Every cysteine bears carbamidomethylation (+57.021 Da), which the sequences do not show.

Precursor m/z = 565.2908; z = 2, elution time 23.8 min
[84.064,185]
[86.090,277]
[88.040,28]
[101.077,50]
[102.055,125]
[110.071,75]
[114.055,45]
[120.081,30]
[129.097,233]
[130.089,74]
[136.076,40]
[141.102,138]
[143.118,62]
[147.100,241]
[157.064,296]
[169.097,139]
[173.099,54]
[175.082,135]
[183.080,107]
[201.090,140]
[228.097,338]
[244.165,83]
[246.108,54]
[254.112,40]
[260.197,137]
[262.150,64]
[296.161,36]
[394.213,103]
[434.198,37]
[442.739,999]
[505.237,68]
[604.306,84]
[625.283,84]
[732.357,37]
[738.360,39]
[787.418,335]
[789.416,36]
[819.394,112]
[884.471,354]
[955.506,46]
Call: SSAPPTAEELK
Probability: 85%
Alternatives: anything else [15%]
Theoretical neutral mass: 1128.5663 Da
Share of listed intensity explained: 52%
Cleavages seen: 4 of 10
Precursor neutral mass: 1128.567 Da
Cleavage: one end was not made by the enzyme
Residues the ladder does not order: P5-E9, L10-K11
Ion assignments:
442.74  y8^2+
884.47  y8
228.10  b3-H2O
787.42  y7
169.10  internal-AP
141.10  internal-AP-CO
260.20  y2
102.06  E immonium
394.21  y7^2+
625.28  internal-PPTAEE
246.11  b3
955.51  y9
296.16  internal-PPT

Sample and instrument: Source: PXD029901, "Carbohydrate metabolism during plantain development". Material from Musa AAB Group was analysed. Sample conditions: material: fruit pulp; extract: phenol extraction, ammonium acetate precipitation, tryptic digest. Digest: trypsin. Instrument for these spectra: Q Exactive.